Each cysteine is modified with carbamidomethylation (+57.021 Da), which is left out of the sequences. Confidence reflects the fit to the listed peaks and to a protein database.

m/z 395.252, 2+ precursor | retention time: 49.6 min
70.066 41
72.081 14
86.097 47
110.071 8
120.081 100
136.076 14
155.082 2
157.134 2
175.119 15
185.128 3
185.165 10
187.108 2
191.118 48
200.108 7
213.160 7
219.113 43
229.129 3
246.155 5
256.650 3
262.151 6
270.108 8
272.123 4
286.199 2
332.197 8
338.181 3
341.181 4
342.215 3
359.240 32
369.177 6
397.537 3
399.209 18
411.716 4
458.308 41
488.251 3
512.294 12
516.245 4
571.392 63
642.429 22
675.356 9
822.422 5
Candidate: FALVIAR (99%)
Chemical formula: C38H64N10O8; Share of listed intensity explained: 74%; Bonds covered: 6 of 6
Peak annotations:
70.066 41 none
72.081 14 imm V
86.097 47 imm L/I
110.071 8 none
120.081 100 imm F
136.076 14 none
155.082 2 none
157.134 2 int AL-28
175.119 15 y1
185.128 3 int AL
185.165 10 int LV-28
187.108 2 none
191.118 48 a2
200.108 7 none
213.160 7 int LV
219.113 43 b2
229.129 3 y2-17
246.155 5 y2
256.650 3 none
262.151 6 none
270.108 8 none
272.123 4 none
286.199 2 y5^2
332.197 8 b3
338.181 3 none
341.181 4 none
342.215 3 y3-17
359.240 32 y3
369.177 6 none
397.537 3 none
399.209 18 none
411.716 4 none
458.308 41 y4
488.251 3 none
512.294 12 none
516.245 4 none
571.392 63 y5
642.429 22 y6
675.356 9 none
822.422 5 none

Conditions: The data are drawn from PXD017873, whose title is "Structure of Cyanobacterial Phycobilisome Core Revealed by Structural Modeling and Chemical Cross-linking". Species of origin: Synechocystis sp. PCC 6803 substr. GT-S. Conditions of this sample: treatment: BS3 chemical cross-linking. Proteolysis: trypsin. The spectra were recorded on Q Exactive HF.